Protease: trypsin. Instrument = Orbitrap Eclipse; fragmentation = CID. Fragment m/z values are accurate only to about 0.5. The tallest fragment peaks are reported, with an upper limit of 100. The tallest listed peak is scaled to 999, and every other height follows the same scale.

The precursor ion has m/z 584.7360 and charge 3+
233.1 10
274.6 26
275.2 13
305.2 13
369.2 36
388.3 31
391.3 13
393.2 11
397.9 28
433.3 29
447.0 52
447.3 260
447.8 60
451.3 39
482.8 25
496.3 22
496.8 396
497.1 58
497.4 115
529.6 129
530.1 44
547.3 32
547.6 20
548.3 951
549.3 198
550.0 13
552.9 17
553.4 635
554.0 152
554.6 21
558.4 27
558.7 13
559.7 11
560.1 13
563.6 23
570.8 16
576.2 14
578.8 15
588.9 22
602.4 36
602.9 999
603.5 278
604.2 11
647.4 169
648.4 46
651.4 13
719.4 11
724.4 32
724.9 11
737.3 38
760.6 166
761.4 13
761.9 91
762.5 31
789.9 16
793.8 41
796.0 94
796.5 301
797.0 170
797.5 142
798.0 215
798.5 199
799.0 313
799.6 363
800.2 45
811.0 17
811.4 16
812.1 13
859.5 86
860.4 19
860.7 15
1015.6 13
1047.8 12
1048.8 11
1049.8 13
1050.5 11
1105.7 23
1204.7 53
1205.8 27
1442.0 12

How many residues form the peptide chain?
Residue count: 8.

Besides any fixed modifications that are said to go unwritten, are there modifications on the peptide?
Yes. Reportable: a TMTpro tag on the N-terminus, a TMTpro tag on K1 and a TMTpro tag on K8.

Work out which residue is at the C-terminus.
Lysine (K).

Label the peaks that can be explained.
y1 451.3, y2 548.3, y3 647.4, y4 760.6, y5 859.5, y7 1015.6, b1(2+) 369.2, b2(2+) 397.9, b3(2+) 447.3, b4(2+) 496.8, b5 1105.7, b5(2+) 553.4, b6 1204.7, b6(2+) 602.9, y1-H2O 433.3, y2 isotope 549.3, y3 isotope 648.4, y4 isotope 761.4, y5 isotope 860.4, b6 isotope 1205.8

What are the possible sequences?
[TMTpro]-K[TMTpro]GVVIVPK[TMTpro]
P(correct): 99%